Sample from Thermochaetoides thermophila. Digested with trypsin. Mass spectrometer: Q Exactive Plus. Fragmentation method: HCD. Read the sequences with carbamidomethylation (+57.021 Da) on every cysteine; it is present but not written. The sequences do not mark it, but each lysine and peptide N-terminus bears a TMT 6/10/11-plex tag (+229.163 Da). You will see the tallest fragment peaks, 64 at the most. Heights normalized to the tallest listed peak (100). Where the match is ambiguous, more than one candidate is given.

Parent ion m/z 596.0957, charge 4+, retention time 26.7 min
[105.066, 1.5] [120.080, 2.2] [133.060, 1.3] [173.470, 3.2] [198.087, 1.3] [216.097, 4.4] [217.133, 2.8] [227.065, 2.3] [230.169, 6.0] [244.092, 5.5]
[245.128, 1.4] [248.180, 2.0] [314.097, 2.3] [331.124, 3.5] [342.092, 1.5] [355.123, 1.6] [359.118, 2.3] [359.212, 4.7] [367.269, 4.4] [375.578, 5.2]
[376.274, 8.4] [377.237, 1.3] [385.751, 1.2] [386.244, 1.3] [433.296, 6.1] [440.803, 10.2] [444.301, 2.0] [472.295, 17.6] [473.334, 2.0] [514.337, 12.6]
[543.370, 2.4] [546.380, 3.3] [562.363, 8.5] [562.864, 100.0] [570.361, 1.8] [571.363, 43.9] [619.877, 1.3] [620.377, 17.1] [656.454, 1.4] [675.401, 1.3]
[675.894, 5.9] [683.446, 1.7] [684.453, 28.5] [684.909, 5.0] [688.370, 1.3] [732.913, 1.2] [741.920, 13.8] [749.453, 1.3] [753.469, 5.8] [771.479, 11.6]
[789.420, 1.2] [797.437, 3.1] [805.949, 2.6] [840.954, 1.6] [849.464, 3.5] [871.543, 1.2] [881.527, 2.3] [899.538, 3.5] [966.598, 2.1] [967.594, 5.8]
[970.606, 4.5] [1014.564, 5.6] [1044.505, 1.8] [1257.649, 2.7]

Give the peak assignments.
376.27 y1, 367.27 y2(2+), 440.80 y3(2+), 514.34 y4(2+), 562.86 y5(2+), 375.58 y5(3+), 620.38 y6(2+), 741.92 y8(2+), 805.95 y9(2+), 849.46 y10(2+), 359.21 b1, 472.30 b2, 571.36 b3, 684.45 b4, 771.48 b5, 899.54 b6, 1014.56 b7, 1257.65 b9, 675.40 y7-H2O(2+), 675.89 y7-NH3(2+), 732.91 y8-H2O(2+), 797.44 y9-NH3(2+), 840.95 y10-NH3(2+), 753.47 b5-H2O, 881.53 b6-H2O, 444.30 a2, 543.37 a3, 656.45 a4, 871.54 a6, 198.09 SQ-H2O internal, 216.10 SQ internal, 217.13 PF-CO internal, 244.09 QD internal, 245.13 PF internal, 331.12 SQD internal, 359.12 DQD internal, 749.45 PFFK internal, 120.08 imm. F, 230.17 cleaved tag

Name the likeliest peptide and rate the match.
EIVLSQDQDPFFKK, 0.99

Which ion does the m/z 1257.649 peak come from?
m/z 1257.649 is due to b9, that is, the first 9 residues (EIVLSQDQD), charge 1+.

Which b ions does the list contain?
b1, b2, b3, b4, b5, b6, b7 and b9.

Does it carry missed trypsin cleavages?
Missed cleavages: 1; C-terminal to K13.